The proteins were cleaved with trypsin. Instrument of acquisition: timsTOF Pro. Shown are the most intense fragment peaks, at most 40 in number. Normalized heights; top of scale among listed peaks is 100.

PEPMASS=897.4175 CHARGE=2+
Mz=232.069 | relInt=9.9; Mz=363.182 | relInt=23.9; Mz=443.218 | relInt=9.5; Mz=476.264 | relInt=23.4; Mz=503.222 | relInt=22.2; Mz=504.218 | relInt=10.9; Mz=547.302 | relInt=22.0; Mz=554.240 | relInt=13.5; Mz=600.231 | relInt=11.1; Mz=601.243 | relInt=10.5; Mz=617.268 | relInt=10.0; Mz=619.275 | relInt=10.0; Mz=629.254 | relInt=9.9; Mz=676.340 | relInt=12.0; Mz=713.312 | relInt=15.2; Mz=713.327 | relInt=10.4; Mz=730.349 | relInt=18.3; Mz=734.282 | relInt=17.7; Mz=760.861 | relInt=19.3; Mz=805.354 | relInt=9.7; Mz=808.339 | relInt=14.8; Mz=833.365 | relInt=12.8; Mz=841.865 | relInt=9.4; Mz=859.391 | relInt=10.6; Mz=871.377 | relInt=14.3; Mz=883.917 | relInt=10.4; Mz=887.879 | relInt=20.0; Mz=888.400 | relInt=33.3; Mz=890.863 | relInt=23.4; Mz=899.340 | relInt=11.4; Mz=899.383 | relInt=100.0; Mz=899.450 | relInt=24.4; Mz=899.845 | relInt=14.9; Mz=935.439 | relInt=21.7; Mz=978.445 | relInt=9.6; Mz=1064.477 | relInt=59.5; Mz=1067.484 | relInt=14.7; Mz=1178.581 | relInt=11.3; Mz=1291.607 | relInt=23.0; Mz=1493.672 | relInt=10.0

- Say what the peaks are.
  y3 363.182, y4 476.264, b4 503.222, y5 547.302, b5-NH3 600.231, b5 617.268, y6 676.340, b6-NH3 713.327, b6 730.349, y13 2+ 760.861, b7 859.391, precursor-H2O 2+ 888.400, y8 935.439, y9 1064.477, y11 1291.607

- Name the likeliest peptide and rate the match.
  * LC(cam)TQNLEC(cam)VEAISEK - 99%